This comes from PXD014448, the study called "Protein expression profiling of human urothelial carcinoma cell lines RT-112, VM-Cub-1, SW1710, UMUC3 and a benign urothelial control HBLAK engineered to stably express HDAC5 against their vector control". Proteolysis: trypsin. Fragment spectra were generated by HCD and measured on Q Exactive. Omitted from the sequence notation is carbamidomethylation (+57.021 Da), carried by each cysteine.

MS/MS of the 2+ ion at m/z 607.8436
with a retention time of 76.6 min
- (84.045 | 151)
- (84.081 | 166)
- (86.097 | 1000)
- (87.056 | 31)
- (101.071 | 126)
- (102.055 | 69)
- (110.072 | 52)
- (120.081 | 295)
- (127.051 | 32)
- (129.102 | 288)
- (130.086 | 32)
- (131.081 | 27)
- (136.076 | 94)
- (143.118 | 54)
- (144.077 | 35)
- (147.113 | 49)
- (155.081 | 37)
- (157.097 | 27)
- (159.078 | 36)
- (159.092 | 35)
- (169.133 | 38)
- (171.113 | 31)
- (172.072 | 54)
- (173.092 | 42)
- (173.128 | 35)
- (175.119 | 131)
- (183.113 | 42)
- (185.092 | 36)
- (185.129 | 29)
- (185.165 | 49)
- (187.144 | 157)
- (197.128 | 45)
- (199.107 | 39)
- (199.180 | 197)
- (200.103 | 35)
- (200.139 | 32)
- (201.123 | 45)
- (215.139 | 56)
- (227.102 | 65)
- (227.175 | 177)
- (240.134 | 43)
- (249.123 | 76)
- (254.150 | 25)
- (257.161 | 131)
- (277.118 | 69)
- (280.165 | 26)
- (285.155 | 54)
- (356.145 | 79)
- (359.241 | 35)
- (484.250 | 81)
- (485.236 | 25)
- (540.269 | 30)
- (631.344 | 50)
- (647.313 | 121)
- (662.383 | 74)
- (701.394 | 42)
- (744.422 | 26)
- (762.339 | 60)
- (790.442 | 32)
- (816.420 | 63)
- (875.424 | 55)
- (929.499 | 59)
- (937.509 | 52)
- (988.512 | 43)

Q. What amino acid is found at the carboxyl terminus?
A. Arginine, R.

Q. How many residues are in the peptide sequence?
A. 10 residues.

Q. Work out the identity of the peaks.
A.
| m/z | ion |
|---|---|
| 175.119 | y1 |
| 484.250 | y4 |
| 647.313 | y5 |
| 762.339 | y6 |
| 875.424 | y7 |
| 988.512 | y8 |
| 227.175 | b2 |
| 199.180 | a2 |
| 86.097 | imm L/I |
| 136.076 | imm Y |

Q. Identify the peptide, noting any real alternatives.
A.
- LLLLDYPPDR	very strong, 99%